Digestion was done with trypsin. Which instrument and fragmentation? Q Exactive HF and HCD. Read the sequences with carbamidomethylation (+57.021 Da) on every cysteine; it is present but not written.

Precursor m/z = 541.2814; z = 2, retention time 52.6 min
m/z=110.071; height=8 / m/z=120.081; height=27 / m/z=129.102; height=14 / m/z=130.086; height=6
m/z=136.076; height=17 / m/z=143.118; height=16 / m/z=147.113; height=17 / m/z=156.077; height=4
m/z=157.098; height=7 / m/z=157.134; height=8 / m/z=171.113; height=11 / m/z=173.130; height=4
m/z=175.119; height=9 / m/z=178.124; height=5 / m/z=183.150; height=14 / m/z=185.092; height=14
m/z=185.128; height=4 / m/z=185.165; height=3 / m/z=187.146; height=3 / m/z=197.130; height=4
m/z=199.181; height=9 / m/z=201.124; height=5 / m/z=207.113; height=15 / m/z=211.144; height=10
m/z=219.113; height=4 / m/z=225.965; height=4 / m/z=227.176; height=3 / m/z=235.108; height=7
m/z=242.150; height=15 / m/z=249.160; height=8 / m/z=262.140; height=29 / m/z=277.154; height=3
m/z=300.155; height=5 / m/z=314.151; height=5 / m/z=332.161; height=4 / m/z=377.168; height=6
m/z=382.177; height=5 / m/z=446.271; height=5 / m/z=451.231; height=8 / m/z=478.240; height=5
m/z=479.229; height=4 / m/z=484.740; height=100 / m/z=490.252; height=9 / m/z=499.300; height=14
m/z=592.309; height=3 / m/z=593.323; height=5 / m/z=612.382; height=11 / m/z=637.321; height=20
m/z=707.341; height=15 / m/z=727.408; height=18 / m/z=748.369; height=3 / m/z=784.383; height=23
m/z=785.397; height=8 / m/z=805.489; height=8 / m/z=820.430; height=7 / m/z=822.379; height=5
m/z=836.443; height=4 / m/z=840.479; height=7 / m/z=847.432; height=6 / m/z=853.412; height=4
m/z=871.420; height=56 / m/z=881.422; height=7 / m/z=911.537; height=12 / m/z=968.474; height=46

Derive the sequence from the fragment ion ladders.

The 2+ precursor ion, m/z 541.2814, has neutral mass 1080.548 Da.

y ions, from the C-terminus, starting at water plus a proton (19.018):
y1 147.113: +128.095 = K
y2 262.140: +115.027 = D
y3 377.168: +115.028 = D
y4 490.252: +113.084 = L/I
y5 637.321: +147.069 = F
y6 784.383: +147.062 = F
y7 871.420: +87.037 = S
y8 968.474: +97.054 = P
End of the y ladder to MH+: 113.08 = L/I

We read the b series from the N-terminus, starting from a proton (1.007):
b2 211.144: +210.137 = a gap consistent with L/I + P
b ion 592.309: +381.165 = an open gap
b ion 820.430: +228.121 = a gap consistent with D + L/I, or E + V
Delta (MH+ - H2O - last b): 243.11 = a gap consistent with D + K, or G + W, or R + S

We match the spectrum to IPSFFLDDK, calculated mass 1080.549 Da. Note that the steps do not separate L from I.

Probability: 0.99
Explained peaks: 120.08 immonium F | 129.10 y1-H2O | 130.09 y1-NH3 | 147.11 y1 | 157.10 int(PS-CO) | 183.15 a2 | 185.09 int(PS) | 207.11 int(SF-CO) | 211.14 b2 | 235.11 int(SF) | 262.14 y2 | 314.15 int(PSF-H2O) | 332.16 int(PSF) | 377.17 y3 | 382.18 int(SFF) | 479.23 int(PSFF) | 484.74 y8^2+ | 490.25 y4 | 592.31 b5 | 637.32 y5 | 707.34 int(PSFFLD) | 784.38 y6 | 820.43 b7 | 853.41 y7-H2O | 871.42 y7 | 968.47 y8
Apparently also in the isolation window: AVAIDLPGLGR (2+), giving 171.11 b2 | 175.12 y1 | 242.15 b3 | 499.30 y5 | 612.38 y6 | 727.41 y7 | 911.54 y9